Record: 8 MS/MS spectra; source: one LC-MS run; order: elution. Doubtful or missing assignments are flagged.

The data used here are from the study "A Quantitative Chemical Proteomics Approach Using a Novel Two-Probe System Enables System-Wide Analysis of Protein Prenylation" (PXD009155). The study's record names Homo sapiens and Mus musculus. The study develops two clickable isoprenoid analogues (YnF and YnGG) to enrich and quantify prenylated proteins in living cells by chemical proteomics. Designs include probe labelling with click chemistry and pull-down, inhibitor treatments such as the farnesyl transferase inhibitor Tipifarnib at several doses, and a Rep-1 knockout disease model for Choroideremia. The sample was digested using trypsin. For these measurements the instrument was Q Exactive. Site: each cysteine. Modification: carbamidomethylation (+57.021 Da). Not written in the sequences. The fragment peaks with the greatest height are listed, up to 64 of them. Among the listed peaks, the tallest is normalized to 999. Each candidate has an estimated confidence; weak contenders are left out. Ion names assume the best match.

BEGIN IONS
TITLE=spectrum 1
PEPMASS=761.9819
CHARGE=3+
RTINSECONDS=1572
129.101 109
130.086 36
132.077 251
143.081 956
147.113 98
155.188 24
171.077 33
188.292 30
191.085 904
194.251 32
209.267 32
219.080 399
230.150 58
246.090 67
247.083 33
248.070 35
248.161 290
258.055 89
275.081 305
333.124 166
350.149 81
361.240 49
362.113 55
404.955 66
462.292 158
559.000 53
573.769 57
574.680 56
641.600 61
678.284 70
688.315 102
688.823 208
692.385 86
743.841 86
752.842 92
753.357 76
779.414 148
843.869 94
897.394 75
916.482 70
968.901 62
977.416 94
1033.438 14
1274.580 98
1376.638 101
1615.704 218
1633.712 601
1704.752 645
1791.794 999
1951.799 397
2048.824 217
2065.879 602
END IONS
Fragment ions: {"147.113": "y1+", "248.161": "y2+", "361.240": "y3+", "462.292": "y4+", "692.385": "y6+", "779.414": "y7+", "916.482": "y8+", "1274.580": "y11+", "688.315": "y12++", "752.842": "y13++", "1633.712": "y14+", "1704.752": "y15+", "1791.794": "y16+", "1951.799": "y17+", "2065.879": "y18+", "1033.438": "y18++", "219.080": "b2+", "333.124": "b3+", "129.101": "y1-H2O+", "130.086": "y1-NH3+", "230.150": "y2-H2O+", "743.841": "y13-H2O++", "1615.704": "y14-H2O+", "843.869": "y15-H2O++", "2048.824": "y18-NH3+", "191.085": "a2+", "246.090": "internal-MN", "248.070": "internal-CS", "275.081": "internal-NC", "362.113": "internal-NCS"}
Possible sequences:
* SMNCSAEETENDHSTETLTK [99%]
Monoisotopic mass: 2282.9267 Da
Bonds covered: 15 of 19
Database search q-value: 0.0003
From protein: Centrosomal protein of 85 kDa-like (CEP85L, Q5SZL2)
Precursor neutral mass: 2282.924 Da

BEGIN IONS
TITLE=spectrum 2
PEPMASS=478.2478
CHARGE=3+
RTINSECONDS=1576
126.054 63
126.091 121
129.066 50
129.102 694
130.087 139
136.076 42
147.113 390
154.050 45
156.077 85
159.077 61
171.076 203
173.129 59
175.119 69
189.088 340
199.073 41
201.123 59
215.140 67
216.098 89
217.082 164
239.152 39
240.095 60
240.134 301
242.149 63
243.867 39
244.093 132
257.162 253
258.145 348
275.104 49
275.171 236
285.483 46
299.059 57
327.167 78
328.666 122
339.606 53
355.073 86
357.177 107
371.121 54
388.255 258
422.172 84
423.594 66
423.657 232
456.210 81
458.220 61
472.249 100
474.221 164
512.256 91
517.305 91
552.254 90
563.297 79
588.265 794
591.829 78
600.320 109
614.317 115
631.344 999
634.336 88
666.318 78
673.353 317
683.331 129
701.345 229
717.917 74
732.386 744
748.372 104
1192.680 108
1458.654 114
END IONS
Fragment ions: {"147.113": "y1+", "275.171": "y2+", "388.255": "y3+", "517.305": "y4+", "631.344": "y5+", "732.386": "y6+", "673.353": "y11++", "217.082": "b2+", "474.221": "b4+", "588.265": "b5+", "701.345": "b6+", "129.102": "y1-H2O+", "130.087": "y1-NH3+", "257.162": "y2-H2O+", "258.145": "y2-NH3+", "614.317": "y5-NH3+", "600.320": "y10-NH3++", "199.073": "b2-H2O+", "327.167": "b3-H2O+", "456.210": "b4-H2O+", "683.331": "b6-H2O+", "189.088": "a2+", "472.249": "p-H2O+++", "215.140": "internal-LT", "216.098": "internal-TN", "242.149": "internal-LQ", "244.093": "internal-EN", "357.177": "internal-ENL"}
Possible sequences:
* SEKENLTNELQK [99%]
Monoisotopic mass: 1431.7205 Da
Bonds covered: 10 of 11
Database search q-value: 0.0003
From protein: Centromere protein F (CENPF, P49454)
Precursor neutral mass: 1431.722 Da

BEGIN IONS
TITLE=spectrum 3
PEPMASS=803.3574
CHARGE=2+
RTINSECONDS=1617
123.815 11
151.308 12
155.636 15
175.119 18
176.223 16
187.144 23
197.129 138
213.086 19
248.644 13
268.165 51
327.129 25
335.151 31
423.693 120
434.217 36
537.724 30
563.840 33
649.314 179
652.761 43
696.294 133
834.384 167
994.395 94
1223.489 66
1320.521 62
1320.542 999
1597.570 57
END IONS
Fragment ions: {"175.119": "y1+", "335.151": "y2+", "434.217": "y3+", "649.314": "y6+", "834.384": "y8+", "1223.489": "y11+", "1320.542": "y12+", "696.294": "y13++", "197.129": "b2-H2O+", "268.165": "b3-H2O+", "187.144": "a2+", "213.086": "internal-PD", "327.129": "internal-PDN"}
Possible sequences:
* LTAPDNCGQGGTVCR [99%]
Monoisotopic mass: 1604.7035 Da
Bonds covered: 8 of 14
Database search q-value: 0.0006
From protein: Centrosomal protein of 85 kDa-like (CEP85L, Q5SZL2)
Precursor neutral mass: 1604.700 Da

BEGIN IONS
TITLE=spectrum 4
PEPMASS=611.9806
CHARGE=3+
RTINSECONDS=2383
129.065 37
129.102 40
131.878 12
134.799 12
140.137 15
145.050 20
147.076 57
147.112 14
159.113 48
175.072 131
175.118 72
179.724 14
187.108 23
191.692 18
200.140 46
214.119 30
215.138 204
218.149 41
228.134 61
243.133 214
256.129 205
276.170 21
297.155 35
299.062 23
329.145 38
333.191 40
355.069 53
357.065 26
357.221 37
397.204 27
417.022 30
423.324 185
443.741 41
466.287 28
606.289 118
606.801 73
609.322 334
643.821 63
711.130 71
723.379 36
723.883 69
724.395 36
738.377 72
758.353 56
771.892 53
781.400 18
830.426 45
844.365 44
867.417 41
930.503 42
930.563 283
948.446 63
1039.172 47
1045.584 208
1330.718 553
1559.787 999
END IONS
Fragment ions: no assignments
Possible sequences: unknown
Precursor neutral mass: 1832.920 Da

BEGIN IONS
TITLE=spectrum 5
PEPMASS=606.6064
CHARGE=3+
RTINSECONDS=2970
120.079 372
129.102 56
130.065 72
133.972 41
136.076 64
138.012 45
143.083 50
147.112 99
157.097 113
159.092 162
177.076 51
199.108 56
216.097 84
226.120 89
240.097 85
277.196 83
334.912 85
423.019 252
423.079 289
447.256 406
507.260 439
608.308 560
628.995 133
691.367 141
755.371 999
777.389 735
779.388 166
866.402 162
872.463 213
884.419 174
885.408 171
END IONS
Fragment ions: {"147.112": "y1+", "507.260": "y4+", "608.308": "y5+", "755.371": "y6+", "884.419": "y7+", "157.097": "b2+", "866.402": "y7-H2O+", "226.120": "b3-H2O+", "129.102": "a2+", "216.097": "internal-SQ", "120.079": "imm F"}
Possible sequences:
* VGSDMTSQQEFTSCLK [90%]
Monoisotopic mass: 1816.7972 Da
Bonds covered: 6 of 15
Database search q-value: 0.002
From protein: Peroxisomal biogenesis factor 19 (PEX19, P40855)
Precursor neutral mass: 1816.797 Da

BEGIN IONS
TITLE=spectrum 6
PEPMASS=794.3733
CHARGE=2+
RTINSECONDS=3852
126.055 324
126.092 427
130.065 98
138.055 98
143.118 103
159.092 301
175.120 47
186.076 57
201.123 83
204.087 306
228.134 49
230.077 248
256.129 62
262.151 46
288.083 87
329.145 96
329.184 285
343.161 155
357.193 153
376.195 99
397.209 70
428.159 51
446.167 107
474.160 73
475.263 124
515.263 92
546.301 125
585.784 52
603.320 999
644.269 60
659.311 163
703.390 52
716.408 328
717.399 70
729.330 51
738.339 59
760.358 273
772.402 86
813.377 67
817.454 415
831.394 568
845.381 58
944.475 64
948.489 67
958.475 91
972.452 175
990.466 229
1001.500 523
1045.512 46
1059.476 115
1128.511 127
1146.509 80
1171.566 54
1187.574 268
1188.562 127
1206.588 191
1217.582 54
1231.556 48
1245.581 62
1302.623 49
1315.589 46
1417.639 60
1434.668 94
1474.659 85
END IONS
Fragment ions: no assignments
Possible sequences: no peptide assigned
Precursor neutral mass: 1586.732 Da

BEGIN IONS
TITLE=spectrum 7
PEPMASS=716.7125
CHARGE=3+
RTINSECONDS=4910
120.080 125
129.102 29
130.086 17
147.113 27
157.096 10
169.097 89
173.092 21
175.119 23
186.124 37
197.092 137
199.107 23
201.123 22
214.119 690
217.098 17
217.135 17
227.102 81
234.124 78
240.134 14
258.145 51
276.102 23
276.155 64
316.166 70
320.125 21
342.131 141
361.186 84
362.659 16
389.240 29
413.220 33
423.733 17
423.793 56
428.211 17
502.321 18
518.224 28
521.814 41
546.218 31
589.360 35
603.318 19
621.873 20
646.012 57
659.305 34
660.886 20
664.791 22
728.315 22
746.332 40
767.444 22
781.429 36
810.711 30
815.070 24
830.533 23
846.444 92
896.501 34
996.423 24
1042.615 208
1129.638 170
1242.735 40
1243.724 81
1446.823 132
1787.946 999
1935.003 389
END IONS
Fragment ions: {"147.113": "y1+", "276.155": "y2+", "389.240": "y3+", "502.321": "y4+", "589.360": "y5+", "830.533": "y7+", "1042.615": "y9+", "521.814": "y9++", "1129.638": "y10+", "1242.735": "y11+", "621.873": "y11++", "1446.823": "y13+", "214.119": "b2+", "361.186": "b3+", "129.102": "y1-H2O+", "130.086": "y1-NH3+", "258.145": "y2-H2O+", "197.092": "b2-NH3+", "186.124": "a2+", "199.107": "internal-PE-CO", "201.123": "internal-LS", "227.102": "internal-PE", "120.080": "imm F"}
Possible sequences:
* VNFPENGFLSPDKLSLLEK at M+1 [90%]
Monoisotopic mass: 2146.1310 Da
Bonds covered: 12 of 18
Precursor neutral mass: 2147.116 Da (M+1 peak)

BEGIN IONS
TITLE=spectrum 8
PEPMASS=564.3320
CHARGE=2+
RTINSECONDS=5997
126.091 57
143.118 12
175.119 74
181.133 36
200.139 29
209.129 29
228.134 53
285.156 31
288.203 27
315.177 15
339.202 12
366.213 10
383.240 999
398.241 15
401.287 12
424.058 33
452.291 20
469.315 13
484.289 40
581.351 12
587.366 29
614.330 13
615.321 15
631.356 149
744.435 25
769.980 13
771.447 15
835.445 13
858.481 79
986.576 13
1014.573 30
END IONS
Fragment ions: no assignments
Possible sequences: unidentified
Precursor neutral mass: 1126.649 Da